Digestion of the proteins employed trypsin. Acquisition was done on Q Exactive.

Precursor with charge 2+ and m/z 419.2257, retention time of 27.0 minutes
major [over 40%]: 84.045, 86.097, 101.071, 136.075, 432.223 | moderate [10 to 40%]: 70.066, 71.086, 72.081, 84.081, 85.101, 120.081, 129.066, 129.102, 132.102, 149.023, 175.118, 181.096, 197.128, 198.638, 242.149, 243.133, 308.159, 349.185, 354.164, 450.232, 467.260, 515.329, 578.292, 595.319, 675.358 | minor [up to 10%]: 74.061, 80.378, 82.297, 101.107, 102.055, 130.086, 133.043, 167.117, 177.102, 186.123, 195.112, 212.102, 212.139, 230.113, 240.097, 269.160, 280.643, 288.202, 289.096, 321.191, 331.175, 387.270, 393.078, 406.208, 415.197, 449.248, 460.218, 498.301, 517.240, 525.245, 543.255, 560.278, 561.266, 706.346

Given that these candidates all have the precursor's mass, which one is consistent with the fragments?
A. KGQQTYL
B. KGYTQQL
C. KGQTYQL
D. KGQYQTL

B. Compare the matched b and y ions: 3 for A, 6 for B, 4 for C and 3 for D.

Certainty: 0.95
Identified fragments:
mz,ion
132.102,y1
186.123,b2
349.185,b3
450.232,b4
578.292,b5
706.346,b6
242.149,y2-H2O
243.133,y2-NH3
331.175,b3-H2O
432.223,b4-H2O
560.278,b5-H2O
561.266,b5-NH3
280.643,b5-H2O²⁺
101.107,a1
321.191,a3
74.061,imm(T)
84.045,imm(Q-NH3)
84.081,imm(K-NH3)
86.097,imm(L/I)
101.071,imm(Q)
136.075,imm(Y)